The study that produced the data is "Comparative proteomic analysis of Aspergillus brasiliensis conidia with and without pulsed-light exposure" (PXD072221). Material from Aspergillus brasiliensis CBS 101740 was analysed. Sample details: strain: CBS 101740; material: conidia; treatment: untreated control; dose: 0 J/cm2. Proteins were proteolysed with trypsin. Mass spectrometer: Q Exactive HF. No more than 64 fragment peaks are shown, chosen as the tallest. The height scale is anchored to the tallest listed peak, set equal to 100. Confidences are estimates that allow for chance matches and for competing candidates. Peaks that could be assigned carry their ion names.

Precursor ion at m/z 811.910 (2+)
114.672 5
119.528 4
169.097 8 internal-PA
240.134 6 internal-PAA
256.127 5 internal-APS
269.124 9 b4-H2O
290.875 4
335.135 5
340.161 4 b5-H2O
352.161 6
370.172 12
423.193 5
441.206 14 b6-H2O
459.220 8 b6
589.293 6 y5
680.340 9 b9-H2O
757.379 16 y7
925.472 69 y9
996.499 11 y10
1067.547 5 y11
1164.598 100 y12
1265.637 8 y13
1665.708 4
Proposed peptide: AGASATPAAPAPAPSTER, probability 0.90
Mods: none; Calculated monoisotopic mass: 1621.8060 Da; Bond coverage: 7 of 17; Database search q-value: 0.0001; Organism: Aspergillus brasiliensis; Measured neutral mass: 1621.805 Da; Residues whose order the peaks leave open: A1-A5, P10-A11, P12-A13, P14-R18